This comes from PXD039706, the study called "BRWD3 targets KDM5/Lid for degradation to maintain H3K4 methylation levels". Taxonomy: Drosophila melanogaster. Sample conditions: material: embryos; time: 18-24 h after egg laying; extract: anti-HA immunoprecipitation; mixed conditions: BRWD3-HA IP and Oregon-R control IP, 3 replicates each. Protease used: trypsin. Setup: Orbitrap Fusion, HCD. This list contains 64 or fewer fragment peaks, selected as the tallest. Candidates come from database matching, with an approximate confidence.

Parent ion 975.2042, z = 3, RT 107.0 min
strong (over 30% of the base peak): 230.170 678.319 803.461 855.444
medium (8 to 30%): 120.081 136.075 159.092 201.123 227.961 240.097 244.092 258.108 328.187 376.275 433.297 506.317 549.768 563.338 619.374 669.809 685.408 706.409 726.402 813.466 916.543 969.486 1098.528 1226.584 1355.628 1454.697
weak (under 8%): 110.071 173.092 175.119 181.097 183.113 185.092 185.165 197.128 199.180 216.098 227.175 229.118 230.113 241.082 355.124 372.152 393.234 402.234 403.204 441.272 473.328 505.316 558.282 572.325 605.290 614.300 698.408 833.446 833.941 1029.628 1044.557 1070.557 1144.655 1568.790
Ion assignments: 136.075 (immonium Y); 159.092 (immonium W); 185.092 (int(PS)); 199.180 (int(LL-CO)); 201.123 (int(EV-CO)); 216.098 (int(EN-CO)); 227.175 (int(LL)); 229.118 (int(EV)); 230.113 (int(EQ-CO)); 230.170 (cleaved tag); 240.097 (int(EQ-H2O)); 244.092 (int(EN)); 258.108 (int(EQ)); 328.187 (int(LVD)); 372.152 (int(NEQ)); 376.275 (y1); 393.234 (b1); 402.234 (y5 2+); 433.297 (y2); 441.272 (int(LLVD)); 506.317 (b2); 563.338 (b3); 619.374 (y3); 698.408 (a4); 706.409 (y4); 726.402 (b4); 803.461 (y5); 855.444 (b5); 916.543 (y6); 969.486 (b6); 1029.628 (y7); 1098.528 (b7); 1144.655 (y8); 1226.584 (b8); 1355.628 (b9); 1454.697 (b10)
Peptide call: [TMT6plex]-YLGYENEQEVLLVDLLPSWGK[TMT6plex] (99%)
Mods: a TMT 6/10/11-plex tag on the N-terminus and a TMT 6/10/11-plex tag on K21 | Calculated monoisotopic mass: 2922.5785 Da | Explained intensity: 71% | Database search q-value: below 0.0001 | Source protein: Survival motor neuron protein (Smn, Q9VV74)